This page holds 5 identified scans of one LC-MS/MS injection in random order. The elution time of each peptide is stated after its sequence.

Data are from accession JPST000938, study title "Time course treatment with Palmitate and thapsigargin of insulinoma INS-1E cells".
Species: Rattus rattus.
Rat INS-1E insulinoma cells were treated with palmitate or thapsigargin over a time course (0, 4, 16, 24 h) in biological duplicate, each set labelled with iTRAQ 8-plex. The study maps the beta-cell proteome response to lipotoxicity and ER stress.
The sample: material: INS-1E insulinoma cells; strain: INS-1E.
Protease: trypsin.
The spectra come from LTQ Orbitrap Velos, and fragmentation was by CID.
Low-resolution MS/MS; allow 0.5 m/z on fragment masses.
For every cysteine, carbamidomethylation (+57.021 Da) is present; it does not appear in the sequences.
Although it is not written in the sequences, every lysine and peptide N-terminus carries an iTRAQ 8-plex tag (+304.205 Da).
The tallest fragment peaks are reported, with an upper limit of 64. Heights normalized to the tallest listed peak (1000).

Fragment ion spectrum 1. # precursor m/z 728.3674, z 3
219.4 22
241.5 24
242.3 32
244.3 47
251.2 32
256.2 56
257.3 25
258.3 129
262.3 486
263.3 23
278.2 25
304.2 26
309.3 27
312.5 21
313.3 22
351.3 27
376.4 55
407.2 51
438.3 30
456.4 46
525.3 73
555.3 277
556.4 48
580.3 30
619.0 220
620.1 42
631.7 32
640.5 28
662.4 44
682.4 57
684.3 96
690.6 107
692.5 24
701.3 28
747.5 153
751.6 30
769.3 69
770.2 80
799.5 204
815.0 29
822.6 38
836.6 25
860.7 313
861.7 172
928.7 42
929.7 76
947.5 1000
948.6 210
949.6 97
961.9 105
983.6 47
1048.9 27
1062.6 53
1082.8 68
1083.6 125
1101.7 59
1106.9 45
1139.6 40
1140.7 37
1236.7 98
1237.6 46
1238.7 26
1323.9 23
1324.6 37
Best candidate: AGDAAGISPGPGEDEPPVSR
Estimated probability: 0.99
Lower-ranked matches: none in contention
Fragment matches:
- y2-H2O, 244.3
- y2, 262.3
- b1, 376.4
- y5, 555.3
- y5 M+1, 556.4
- y12(2+), 619.0
- y6 or b13-H2O(2+), 684.3
- b5, 690.6
- b6 or y15(2+), 747.5
- y7, 799.5
- b15(2+), 815.0
- b7, 860.7
- b7 M+1, 861.7
- y8, 928.7
- b8-H2O, 929.7
- b8, 947.5
- b8 M+1, 948.6
- b18(2+), 961.9
- b10-H2O, 1083.6
- b10, 1101.7
- y11, 1139.6
- y12, 1236.7
- y12 M+1, 1237.6
- y13, 1323.9
tR = 31.9 min

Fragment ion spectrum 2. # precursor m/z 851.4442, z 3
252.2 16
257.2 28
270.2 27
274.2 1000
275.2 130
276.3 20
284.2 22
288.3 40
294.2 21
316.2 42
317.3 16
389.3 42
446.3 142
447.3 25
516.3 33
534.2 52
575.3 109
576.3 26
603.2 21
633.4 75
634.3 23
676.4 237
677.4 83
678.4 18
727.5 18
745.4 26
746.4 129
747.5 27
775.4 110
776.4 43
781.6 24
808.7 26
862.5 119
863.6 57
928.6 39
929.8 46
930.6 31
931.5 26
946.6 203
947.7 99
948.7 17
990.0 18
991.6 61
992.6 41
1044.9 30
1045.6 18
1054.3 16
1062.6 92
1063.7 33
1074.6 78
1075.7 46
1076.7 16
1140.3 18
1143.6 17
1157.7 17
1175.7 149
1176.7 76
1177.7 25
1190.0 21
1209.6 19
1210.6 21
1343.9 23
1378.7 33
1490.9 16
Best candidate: NDVITVQTPAFAESVTEGDVR
Estimated probability: 0.99
Lower-ranked matches: none in contention
Fragment matches:
- y2-NH3, 257.2
- y2, 274.2
- y5(2+), 288.3
- y3, 389.3
- y4, 446.3
- y4 M+1, 447.3
- b2-H2O, 516.3
- b2, 534.2
- y5, 575.3
- y5 M+1, 576.3
- b3, 633.4
- b3 M+1, 634.3
- y6, 676.4
- y6 M+1, 677.4
- b4, 746.4
- b4 M+1, 747.5
- y7, 775.4
- y7 M+1, 776.4
- b12(2+), 781.6
- y8, 862.5
- y8 M+1, 863.6
- b6-H2O, 928.6
- b6, 946.6
- b6 M+1, 947.7
- y9, 991.6
- y9 M+1, 992.6
- y10, 1062.6
- y10 M+1, 1063.7
- b7, 1074.6
- b7 M+1, 1075.7
- b8, 1175.7
- b8 M+1, 1176.7
- y11, 1209.6
- b10, 1343.9
- b11, 1490.9
tR = 44.6 min

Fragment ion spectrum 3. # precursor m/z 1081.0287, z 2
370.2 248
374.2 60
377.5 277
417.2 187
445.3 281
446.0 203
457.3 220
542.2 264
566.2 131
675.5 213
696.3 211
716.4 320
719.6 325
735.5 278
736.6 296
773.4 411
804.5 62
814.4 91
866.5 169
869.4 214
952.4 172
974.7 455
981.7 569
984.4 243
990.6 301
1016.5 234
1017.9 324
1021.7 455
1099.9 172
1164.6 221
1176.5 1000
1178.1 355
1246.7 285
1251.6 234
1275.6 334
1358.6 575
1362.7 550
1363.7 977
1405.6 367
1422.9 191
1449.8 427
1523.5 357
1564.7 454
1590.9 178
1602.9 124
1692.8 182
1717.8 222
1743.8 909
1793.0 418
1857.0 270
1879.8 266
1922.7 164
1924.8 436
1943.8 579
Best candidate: LAADEEENADSNM[+15.9949]K
Estimated probability: 0.99
Lower-ranked matches: none in contention
Fragment matches:
- b3-H2O, 542.2
- b4, 675.5
- b5, 804.5
- b8, 1176.5
- b10, 1362.7
- b11, 1449.8
- b13-H2O, 1692.8
- y13, 1743.8
tR = 24.6 min

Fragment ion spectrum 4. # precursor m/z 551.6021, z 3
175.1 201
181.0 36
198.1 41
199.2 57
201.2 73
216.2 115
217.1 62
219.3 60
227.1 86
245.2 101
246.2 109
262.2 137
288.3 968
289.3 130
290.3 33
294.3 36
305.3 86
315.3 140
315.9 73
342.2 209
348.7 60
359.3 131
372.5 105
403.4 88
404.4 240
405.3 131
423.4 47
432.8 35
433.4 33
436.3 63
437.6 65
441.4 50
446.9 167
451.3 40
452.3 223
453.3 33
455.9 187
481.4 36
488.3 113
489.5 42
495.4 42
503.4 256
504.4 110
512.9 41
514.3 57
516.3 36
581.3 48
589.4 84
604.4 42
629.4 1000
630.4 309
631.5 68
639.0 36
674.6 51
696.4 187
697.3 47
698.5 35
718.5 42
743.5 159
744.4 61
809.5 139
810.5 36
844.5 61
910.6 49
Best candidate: M[+15.9949]EDLTNPEDIR
Estimated probability: 0.90
Lower-ranked matches: none in contention
Fragment matches:
- y1, 175.1
- y2, 288.3
- y5(2+), 315.3
- y6(2+), 372.5
- y3, 403.4
- b5-H2O(2+), 446.9
- b1, 452.3
- b1 M+1, 453.3
- b5(2+), 455.9
- b6(2+), 512.9
- b2, 581.3
- y5, 629.4
- y5 M+1, 630.4
- b3, 696.4
- b3 M+1, 697.3
- y6, 743.5
- y6 M+1, 744.4
- b4, 809.5
- b4 M+1, 810.5
- y7, 844.5
- b5, 910.6
tR = 33.8 min

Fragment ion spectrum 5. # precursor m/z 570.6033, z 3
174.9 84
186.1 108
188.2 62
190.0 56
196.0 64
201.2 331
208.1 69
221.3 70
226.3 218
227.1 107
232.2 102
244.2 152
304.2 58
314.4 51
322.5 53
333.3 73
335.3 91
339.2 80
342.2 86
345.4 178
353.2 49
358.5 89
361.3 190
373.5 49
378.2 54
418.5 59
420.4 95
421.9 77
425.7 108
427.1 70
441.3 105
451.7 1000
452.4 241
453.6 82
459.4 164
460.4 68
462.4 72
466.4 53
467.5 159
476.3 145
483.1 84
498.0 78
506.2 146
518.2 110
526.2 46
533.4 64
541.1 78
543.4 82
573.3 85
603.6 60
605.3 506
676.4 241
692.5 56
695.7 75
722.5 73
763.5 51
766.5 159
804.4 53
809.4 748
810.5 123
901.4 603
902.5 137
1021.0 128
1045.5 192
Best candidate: FNQDPQAEDEGR
Estimated probability: 0.99
Lower-ranked matches: none in contention
Fragment matches:
- y2, 232.2
- y3, 361.3
- y8(2+), 451.7
- b1, 452.4
- b1 M+1, 453.6
- y4, 476.3
- b6(2+), 518.2
- y5, 605.3
- y6, 676.4
- y7, 804.4
- b4, 809.4
- b4 M+1, 810.5
- y8, 901.4
- y8 M+1, 902.5
tR = 17.2 min